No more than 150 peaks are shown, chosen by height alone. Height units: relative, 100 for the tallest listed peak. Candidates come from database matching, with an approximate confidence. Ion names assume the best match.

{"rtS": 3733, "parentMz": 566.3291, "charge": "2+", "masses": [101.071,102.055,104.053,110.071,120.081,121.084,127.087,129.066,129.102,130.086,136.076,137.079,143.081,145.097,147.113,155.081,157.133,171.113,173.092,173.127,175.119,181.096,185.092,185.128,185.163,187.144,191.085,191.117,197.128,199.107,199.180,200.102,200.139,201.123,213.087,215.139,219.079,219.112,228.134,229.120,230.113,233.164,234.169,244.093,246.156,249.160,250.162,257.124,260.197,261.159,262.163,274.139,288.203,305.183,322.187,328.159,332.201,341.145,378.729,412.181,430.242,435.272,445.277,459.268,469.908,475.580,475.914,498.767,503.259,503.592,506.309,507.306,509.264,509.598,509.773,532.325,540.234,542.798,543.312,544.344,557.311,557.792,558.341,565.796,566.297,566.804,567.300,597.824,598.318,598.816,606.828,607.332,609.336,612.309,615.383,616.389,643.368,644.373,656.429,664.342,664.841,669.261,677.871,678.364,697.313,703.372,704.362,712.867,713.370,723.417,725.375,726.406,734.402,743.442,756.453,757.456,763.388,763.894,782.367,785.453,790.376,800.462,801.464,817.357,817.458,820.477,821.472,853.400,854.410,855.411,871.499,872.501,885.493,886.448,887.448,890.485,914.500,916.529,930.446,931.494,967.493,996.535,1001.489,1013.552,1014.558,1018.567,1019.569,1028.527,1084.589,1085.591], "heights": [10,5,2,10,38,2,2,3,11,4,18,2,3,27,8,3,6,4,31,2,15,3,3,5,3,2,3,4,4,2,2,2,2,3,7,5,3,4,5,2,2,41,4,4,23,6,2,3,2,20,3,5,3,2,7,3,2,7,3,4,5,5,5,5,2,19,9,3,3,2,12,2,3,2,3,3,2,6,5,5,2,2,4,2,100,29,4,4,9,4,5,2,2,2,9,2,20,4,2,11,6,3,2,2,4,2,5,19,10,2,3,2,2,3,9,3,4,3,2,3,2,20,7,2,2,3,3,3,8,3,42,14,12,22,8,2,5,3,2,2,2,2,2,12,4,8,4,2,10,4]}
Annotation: 101.07 = Q immonium, 120.08 = F immonium, 121.08 = F immonium+i, 129.10 = y1-H2O, 130.09 = y1-NH3, 147.11 = y1, 233.16 = a2, 234.17 = a2+i, 257.12 = internal AGQ, 260.20 = y2, 261.16 = b2, 262.16 = b2+i, 328.16 = internal AGQA, 332.20 = b3, 445.28 = y4, 544.34 = y5, 615.38 = y6, 616.39 = y6+i, 743.44 = y7, 800.46 = y8, 801.46 = y8+i, 871.50 = y9, 872.50 = y9+i, 1018.57 = y10, 1019.57 = y10+i
Peptide matches:
#1 LFAGQAVNALK [99%]
PTMs: none
Error: -1.0 ppm
Observed mass: 1130.644 Da
Stretches of unproven order: N8-A9
Probably mixed in: TATPDQAQEIHAFIR, 3+, precursor 566.62. Ions: 173.09 = b2, 175.12 = y1, 274.14 = b3, 288.20 = y2, 435.27 = y3, 506.31 = y4, 643.37 = y5, 756.45 = y6, 885.49 = y7, 1013.55 = y8, 1084.59 = y9

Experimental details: Protein cleavage by trypsin. How were the spectra acquired? On Orbitrap Exploris 480, using HCD.